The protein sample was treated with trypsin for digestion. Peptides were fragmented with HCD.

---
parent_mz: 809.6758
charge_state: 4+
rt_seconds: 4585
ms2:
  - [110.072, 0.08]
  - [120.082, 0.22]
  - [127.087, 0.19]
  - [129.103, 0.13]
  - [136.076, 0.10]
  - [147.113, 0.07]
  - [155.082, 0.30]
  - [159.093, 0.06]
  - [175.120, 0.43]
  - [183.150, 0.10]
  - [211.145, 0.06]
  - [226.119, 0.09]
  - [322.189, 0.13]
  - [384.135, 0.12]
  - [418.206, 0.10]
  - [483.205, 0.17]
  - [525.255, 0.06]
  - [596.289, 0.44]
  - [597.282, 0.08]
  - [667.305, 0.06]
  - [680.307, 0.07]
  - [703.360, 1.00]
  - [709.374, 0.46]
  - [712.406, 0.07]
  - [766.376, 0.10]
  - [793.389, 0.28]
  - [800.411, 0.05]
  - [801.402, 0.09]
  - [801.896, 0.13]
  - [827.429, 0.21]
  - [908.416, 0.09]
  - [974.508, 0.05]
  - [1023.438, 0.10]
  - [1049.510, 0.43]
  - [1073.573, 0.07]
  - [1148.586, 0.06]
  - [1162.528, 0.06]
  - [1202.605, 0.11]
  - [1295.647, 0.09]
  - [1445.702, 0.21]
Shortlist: {"GPAPLSLALAHADIDDGKVVFVPWVETDFR": "90%"}
Modified residues: none
Elemental formula: C150H227N37O43
Precursor error: +0.8 ppm
Share of listed intensity explained: 34%
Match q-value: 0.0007
Order taken from the database: G1-P2, P4-V20, P23-W24, E26-D28
Assignments: 110.07 Imm-H | 120.08 Imm-F | 127.09 a(2) | 155.08 b(2) | 159.09 Imm-W | 175.12 y(1) | 226.12 b(3) | 322.19 y(2) | 525.26 y(8) 2+ | 667.31 y(5) | 766.38 y(6) | 1049.51 y(8) | 1148.59 y(9) | 1295.65 y(10)